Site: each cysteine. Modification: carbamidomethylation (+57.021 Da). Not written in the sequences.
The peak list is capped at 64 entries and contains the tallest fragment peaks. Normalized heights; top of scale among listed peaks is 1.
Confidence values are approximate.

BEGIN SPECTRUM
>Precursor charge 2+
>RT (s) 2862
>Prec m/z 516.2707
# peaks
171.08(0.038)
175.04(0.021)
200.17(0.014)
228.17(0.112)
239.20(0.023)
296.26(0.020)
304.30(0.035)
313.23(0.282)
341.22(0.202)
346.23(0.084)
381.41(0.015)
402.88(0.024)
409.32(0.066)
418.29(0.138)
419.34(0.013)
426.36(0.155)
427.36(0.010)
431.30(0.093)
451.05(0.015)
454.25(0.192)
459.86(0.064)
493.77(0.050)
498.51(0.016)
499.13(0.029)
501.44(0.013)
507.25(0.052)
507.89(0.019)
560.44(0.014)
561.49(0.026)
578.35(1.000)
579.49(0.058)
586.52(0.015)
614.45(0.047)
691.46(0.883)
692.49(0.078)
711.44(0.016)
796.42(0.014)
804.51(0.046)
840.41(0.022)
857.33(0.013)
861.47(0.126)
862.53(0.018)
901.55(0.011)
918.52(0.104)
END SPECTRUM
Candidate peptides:
1. LGGLICNER, probability 0.99
Modified residues: only the fixed ones | Elemental formula: C42H74N14O14S | Error: +3.8 ppm | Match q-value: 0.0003 | Observed mass: 1030.527 Da | Stretches of unproven order: E8-R9
Identified fragments: b2 at 171.08 | b3 at 228.17 | y2 at 304.30 | a4 at 313.23 | b4 at 341.22 | y5(2+) at 346.23 | y6(2+) at 402.88 | y3 at 418.29 | y3 isotope at 419.34 | a5 at 426.36 | y7(2+) at 431.30 | b5 at 454.25 | y8(2+) at 459.86 | prec-H2O(2+) at 507.25 | y4 at 578.35 | y4 isotope at 579.49 | b6 at 614.45 | y5 at 691.46 | y5 isotope at 692.49 | y6 at 804.51 | b8-NH3 at 840.41 | y7 at 861.47 | y7 isotope at 862.53 | y8 at 918.52

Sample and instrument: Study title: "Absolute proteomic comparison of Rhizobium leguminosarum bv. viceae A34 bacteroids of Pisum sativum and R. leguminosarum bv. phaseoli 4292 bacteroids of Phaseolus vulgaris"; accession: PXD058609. Experimental condition: material: root nodule bacteroids. Proteins were subjected to digestion with trypsin. The measurements used LTQ Orbitrap as the mass spectrometer and CID for fragmentation. The fragment scans are low resolution (about ±0.5 m/z).